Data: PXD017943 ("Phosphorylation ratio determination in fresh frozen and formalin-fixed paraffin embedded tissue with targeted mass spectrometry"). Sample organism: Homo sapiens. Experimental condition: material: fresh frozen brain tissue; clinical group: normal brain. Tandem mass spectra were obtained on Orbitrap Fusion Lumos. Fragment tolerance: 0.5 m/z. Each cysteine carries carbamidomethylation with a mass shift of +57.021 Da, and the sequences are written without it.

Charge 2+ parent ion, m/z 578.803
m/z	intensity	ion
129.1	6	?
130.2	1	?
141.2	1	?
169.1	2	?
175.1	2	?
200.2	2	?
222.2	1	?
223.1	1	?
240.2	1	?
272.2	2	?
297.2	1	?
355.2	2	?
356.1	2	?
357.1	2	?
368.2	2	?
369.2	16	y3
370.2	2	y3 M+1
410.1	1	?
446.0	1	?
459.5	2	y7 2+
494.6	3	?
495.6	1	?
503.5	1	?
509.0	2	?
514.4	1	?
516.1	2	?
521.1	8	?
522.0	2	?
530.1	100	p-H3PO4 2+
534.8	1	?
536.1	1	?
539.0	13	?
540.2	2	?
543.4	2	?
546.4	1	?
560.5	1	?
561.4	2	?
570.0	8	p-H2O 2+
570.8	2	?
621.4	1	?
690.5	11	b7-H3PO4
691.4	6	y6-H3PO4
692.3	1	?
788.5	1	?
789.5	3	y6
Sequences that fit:
#1 APAKPRS[Phospho]PPR (0.99)
Formula: C47H82N17O15P
Calculated mass: 1155.5914 Da
Intensity explained: 65%
Backbone bonds with an ion: 3 of 9
Species: Homo sapiens
Order not fixed by the main ion series: A1-A3, P5-S7, P8-R10